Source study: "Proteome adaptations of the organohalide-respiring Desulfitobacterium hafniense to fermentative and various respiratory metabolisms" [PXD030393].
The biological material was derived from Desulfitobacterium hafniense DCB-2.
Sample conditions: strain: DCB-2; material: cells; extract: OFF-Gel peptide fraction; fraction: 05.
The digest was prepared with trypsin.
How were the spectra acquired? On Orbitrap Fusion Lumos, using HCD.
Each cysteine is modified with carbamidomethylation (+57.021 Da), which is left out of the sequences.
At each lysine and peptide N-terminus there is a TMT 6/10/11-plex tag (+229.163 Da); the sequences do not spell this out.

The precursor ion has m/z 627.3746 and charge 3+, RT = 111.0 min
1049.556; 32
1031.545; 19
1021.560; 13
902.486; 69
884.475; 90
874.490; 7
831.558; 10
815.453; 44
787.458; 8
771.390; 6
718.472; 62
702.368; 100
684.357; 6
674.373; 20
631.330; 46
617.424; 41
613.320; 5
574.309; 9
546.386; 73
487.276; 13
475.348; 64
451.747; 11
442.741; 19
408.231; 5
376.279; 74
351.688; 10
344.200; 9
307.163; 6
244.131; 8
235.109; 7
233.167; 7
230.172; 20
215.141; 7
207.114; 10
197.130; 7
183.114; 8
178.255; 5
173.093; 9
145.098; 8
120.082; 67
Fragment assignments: 376.279 [y1], 475.348 [y2], 546.386 [y3], 617.424 [y4], 718.472 [y5], 831.558 [y6], 487.276 [b3], 574.309 [b4], 631.330 [b5], 702.368 [b6], 815.453 [b7], 902.486 [b8], 1049.556 [b9], 613.320 [b5-H2O], 684.357 [b6-H2O], 884.475 [b8-H2O], 1031.545 [b9-H2O], 674.373 [a6], 787.458 [a7], 874.490 [a8], 1021.560 [a9], 145.098 [int(TA-CO)], 173.093 [int(TA)], 197.130 [int(IT-H2O)], 207.114 [int(SF-CO)], 215.141 [int(IT)], 235.109 [int(SF)], 244.131 [int(TAA)], 120.082 [imm(F)], 230.172 [cleaved tag]
Rank 1: AGESGALSFITAAVK
Confidence: almost certain
PTMs: only the fixed ones
Elemental formula: C79[13C]8H144N18[15N]2O25
Backbone bonds with an ion: 12 of 14
Source protein: Citrate transporter (Dhaf_1314, B8G252)
Residues: 339-353
Protein's organism: Desulfitobacterium hafniense